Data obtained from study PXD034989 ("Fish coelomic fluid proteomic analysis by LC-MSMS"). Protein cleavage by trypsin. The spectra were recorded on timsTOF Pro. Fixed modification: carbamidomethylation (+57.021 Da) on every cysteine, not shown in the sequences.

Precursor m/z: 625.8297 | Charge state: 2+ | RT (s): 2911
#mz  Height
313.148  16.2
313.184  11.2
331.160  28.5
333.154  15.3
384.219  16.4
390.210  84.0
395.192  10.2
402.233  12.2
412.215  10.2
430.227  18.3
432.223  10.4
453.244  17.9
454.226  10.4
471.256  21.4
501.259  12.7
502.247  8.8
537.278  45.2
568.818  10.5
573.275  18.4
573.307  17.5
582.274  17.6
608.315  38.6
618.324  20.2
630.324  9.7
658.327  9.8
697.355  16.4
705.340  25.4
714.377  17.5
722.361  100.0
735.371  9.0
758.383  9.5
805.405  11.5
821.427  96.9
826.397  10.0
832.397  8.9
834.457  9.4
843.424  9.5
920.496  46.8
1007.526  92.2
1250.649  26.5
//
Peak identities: 390.210 (y3 +WGK), 537.278 (y4 +F), 608.315 (y5 +A), 722.361 (y6 +N), 821.427 (y7 +V), 920.496 (y8 +V), 1007.526 (y9 +S), 331.160 (b3 +DKS), 430.227 (b4 +V), 714.377 (b7 +VNA), 313.148 (b3-H2O), 412.215 (b4-H2O), 697.355 (b7-NH3), 843.424 (b8-H2O), 402.233 (a4), 1250.649 (parent), 313.184 (internal-VVN), 333.154 (internal-NAF), 432.223 (internal-VNAF)
Proposed peptides:
- DKSVVNAFWGK, probability 99%
Mods: none; Molecular formula: C58H87N15O16; Intensity explained: 71%; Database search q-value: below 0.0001; Order not fixed by the main ion series: D1-K2, W9-K11